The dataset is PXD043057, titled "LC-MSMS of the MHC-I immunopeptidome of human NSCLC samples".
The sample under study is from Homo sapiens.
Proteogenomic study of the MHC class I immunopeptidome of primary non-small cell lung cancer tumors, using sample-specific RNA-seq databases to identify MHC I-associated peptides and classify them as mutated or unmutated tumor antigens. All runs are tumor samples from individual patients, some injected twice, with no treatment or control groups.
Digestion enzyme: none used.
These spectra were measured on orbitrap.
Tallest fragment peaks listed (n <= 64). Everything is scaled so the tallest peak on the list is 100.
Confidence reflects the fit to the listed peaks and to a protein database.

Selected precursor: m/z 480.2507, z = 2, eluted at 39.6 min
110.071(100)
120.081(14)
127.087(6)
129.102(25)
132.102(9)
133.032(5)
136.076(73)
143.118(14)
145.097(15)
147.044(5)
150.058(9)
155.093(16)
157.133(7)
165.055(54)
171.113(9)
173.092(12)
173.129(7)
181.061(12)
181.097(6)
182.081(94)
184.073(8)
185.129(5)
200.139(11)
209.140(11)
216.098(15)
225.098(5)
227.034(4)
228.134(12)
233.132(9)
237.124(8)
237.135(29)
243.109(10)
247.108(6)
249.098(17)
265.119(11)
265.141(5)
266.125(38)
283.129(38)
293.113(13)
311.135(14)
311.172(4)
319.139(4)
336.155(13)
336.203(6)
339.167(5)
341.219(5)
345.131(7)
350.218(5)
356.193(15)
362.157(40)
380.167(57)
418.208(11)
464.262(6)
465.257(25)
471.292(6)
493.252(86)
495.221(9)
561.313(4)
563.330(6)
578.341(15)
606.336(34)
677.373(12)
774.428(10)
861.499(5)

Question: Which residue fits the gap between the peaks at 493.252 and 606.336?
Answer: Spacing 113.084 -> leucine or isoleucine (L/I), residue mass 113.084.

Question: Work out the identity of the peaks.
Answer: {"182.081": "y(1)+ +Y", "283.129": "y(2)+ +T", "266.125": "b(2)+ +HQ", "380.167": "b(3)+ +N", "493.252": "b(4)+ +L", "606.336": "b(5)+ +I", "677.373": "b(6)+ +A", "265.119": "y(2)-H2O+", "336.155": "y(3)-H2O+", "249.098": "b(2)-NH3+", "362.157": "b(3)-H2O+", "465.257": "a(4)+", "578.341": "a(5)+", "145.097": "AT-CO internal", "157.133": "IA-CO internal", "173.092": "AT internal", "185.129": "IA internal", "200.139": "NL-CO internal", "228.134": "NL internal", "243.109": "QN internal", "341.219": "NLI internal", "356.193": "QNL internal", "110.071": "imm(H)", "136.076": "imm(Y)"}

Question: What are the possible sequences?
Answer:
  HQNLIATY	0.99

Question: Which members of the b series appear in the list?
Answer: b2, b3, b4, b5 and b6.

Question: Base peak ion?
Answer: m/z 110.071 is assigned as imm(H), that is, the immonium ion of histidine.

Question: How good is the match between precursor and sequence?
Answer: The mass error is -0.4 ppm, as the calculated m/z is 480.2509.